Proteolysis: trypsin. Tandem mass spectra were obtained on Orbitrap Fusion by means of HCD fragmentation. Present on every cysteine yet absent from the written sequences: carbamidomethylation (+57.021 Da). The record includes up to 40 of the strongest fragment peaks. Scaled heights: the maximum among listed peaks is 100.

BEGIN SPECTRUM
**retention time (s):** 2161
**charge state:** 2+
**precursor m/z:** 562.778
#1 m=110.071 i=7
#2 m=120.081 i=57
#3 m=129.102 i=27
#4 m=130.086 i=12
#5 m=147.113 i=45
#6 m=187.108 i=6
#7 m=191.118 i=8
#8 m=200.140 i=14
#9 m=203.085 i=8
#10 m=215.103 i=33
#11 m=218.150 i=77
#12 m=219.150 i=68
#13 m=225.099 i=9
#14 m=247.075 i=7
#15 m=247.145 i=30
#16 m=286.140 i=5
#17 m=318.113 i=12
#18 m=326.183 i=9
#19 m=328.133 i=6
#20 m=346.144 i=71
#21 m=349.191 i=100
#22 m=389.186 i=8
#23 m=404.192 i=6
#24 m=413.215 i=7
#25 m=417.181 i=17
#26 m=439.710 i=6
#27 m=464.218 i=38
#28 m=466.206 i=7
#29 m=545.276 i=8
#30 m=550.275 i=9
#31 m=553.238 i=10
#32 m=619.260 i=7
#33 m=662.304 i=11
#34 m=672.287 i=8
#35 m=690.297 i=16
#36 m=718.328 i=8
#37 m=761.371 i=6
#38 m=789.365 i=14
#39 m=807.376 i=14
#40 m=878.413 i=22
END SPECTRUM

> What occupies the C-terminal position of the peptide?
Alanine, A.

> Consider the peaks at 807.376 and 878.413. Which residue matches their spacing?
The gap comes to 71.037. The residue that fits is alanine (A), residue mass 71.037.

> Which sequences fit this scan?
VFAGAEHSHVA (confident, 99%)

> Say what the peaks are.
110.071 = H immonium, 120.081 = F immonium, 219.150 = a(2), 247.145 = b(2), 326.183 = y(3), 404.192 = y(8)++, 413.215 = y(4), 439.710 = y(9)++, 550.275 = y(5), 789.365 = y(8)-H2O, 807.376 = y(8), 878.413 = y(9)

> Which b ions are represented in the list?
b2.

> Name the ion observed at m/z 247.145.
m/z: 247.145 | Ion: b(2) | Description: the first 2 residues (VF), charge 1+

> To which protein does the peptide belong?
Large ribosomal subunit protein uL13 (rplM, D5R9X0), residues 126 to 136.